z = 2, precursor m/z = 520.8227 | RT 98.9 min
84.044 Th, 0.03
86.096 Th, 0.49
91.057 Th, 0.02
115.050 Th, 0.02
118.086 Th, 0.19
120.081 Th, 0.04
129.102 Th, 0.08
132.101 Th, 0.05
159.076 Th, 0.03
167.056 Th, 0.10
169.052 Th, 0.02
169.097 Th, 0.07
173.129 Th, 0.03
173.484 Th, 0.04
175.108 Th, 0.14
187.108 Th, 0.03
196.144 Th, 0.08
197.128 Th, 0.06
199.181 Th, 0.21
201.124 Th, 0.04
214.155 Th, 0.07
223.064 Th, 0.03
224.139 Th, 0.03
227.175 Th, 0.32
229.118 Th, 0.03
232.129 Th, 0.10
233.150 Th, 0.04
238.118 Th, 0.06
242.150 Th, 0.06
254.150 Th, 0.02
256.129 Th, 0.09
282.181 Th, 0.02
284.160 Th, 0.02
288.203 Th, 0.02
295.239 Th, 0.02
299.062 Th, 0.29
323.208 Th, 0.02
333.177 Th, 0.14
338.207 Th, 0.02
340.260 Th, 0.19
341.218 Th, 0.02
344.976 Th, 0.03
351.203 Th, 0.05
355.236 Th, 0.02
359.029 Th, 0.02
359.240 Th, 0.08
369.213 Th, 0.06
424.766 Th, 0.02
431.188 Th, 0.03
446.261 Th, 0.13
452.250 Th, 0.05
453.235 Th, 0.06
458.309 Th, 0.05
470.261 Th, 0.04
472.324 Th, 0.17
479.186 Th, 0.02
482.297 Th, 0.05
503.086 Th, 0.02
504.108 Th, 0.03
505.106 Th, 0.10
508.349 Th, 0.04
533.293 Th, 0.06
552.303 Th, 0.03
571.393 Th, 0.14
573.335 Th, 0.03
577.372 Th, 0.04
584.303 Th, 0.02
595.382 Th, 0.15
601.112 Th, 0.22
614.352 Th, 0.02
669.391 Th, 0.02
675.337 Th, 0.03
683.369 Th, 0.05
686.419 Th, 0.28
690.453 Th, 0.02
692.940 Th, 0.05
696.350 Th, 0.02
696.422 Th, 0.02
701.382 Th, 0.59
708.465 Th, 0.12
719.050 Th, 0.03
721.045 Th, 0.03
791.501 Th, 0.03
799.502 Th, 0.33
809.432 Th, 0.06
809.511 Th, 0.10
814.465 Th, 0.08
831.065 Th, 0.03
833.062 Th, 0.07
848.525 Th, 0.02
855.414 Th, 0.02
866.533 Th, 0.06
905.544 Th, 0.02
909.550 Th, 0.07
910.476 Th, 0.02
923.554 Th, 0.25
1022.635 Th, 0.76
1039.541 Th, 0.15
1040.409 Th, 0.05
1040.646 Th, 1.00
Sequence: LLLPASLTGGV (0.99)
Elemental formula: C48H85N11O14
Error: +3.0 ppm
Matched intensity: 40%
Backbone bonds with an ion: 8 of 10
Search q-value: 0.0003
Source protein: Protein OS-9 (OS9, Q13438)
Position in protein: 18-28
Species: Homo sapiens
Precursor neutral mass: 1039.631 Da
Interpreted peaks:
118.086 y1
175.108 y2
232.129 y3
333.177 y4
446.261 y5
533.293 y6
701.382 y8
814.465 y9
227.175 b2
340.260 b3
508.349 b5
595.382 b6
708.465 b7
809.511 b8
866.533 b9
923.554 b10
683.369 y8-H2O
577.372 b6-H2O
690.453 b7-H2O
791.501 b8-H2O
848.525 b9-H2O
905.544 b10-H2O
199.181 a2
238.118 int PAS-H2O
256.129 int PAS
282.181 int LPA
369.213 int LPAS
86.096 imm L/I
Looks chimeric with: QLLDVLARL, charge 2, m/z 520.83; its peaks: y1 132.101, b2 242.150, y2 288.203, b3 355.236, y3 359.240, b4 470.261, y4 472.324, y5 571.393, y6 686.419, y7 799.502, b8 909.550

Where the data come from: Species: Homo sapiens. Sample conditions: run type: fraction series; strain: SK-N-MC expressing HLA-A*02:01; material: cells; health: Ewing sarcoma; treatment: untreated; extract: HLA class I peptides (bb7.2 immunoprecipitation); fraction: 3. Sample preparation did not include digestion with a protease. Tandem mass spectra were obtained on Orbitrap Fusion.